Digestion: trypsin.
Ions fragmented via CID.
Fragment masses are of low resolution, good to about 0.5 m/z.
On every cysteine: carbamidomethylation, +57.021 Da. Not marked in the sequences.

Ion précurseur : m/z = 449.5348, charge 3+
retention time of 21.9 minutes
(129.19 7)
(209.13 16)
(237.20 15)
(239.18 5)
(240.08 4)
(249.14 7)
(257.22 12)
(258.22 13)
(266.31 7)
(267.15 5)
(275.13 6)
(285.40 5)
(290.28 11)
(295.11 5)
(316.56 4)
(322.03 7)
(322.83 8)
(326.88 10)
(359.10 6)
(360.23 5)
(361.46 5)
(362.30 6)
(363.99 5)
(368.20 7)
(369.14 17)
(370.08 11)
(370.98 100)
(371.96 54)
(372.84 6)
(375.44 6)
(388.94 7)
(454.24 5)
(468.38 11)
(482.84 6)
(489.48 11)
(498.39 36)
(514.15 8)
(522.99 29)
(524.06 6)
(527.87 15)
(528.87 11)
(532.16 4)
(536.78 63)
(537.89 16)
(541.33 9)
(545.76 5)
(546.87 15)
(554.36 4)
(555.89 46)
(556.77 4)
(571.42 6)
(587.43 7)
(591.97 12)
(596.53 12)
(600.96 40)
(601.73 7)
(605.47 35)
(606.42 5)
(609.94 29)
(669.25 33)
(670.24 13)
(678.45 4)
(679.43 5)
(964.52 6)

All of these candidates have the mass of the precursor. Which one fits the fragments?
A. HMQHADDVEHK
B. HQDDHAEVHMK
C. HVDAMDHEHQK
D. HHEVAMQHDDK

HVDAMDHEHQK, listed as C. b and y ions matched: 6 for A, 7 for B, 12 for C and 7 for D.

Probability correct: 0.99
Assigned peaks: y(2) at 275.13, y(4) at 541.33, y(5) at 678.45, y(8)++ at 498.39, y(9)++ at 555.89, y(9)+++ at 370.98, y(10)++ at 605.47, b(2) at 237.20, b(5) at 554.36, b(6) at 669.25, b(8)++ at 468.38, b(9)++ at 536.78, b(10)++ at 600.96, y(2)-H2O at 257.22, y(2)-NH3 at 258.22, y(9)-H2O++ at 546.87, b(9)-H2O++ at 527.87, b(10)-H2O++ at 591.97, a(2) at 209.13, b(6) isotope at 670.24